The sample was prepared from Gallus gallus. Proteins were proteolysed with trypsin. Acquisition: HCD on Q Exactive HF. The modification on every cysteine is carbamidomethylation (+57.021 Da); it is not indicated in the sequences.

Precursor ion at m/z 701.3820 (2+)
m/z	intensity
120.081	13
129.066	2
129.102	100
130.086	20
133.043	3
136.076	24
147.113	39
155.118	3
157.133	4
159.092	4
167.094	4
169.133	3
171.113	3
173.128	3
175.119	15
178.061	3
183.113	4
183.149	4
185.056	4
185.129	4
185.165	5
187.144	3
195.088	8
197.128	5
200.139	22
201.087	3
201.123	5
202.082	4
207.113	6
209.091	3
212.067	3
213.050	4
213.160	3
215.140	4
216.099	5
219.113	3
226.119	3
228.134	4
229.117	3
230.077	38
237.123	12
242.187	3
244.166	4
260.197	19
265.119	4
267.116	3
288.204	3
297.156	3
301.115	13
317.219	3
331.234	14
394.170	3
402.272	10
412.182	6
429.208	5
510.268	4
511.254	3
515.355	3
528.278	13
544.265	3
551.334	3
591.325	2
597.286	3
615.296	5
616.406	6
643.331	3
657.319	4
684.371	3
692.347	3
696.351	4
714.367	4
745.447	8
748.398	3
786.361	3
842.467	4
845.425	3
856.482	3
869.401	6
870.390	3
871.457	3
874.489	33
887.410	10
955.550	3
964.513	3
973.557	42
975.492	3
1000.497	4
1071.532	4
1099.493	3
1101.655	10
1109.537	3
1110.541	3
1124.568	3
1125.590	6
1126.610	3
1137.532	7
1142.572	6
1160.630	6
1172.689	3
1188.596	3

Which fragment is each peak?
129.10: y1-H2O
130.09: y1-NH3
147.11: y1
216.10: b2
242.19: y2-H2O
260.20: y2
331.23: y3
402.27: y4
511.25: b5-H2O
515.36: y5
616.41: y6
657.32: b6
745.45: y7
786.36: b7
856.48: y8-NH3
869.40: b8-H2O
870.39: b8-NH3
887.41: b8
1000.50: b9
1071.53: b10
1124.57: b11-H2O
1142.57: b11

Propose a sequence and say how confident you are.
SQEALQETIAALK
Match confidence: 0.99
Next best: -

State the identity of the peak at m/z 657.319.
m/z 657.319, ion b6, the first 6 residues (SQEALQ), charge 1+.

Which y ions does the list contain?
y1, y2, y3, y4, y5, y6 and y7.

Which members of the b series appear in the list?
b2, b6, b7, b8, b9, b10 and b11.

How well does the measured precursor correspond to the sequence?
The m/z calculates to 701.3828, so the error is -1.2 ppm.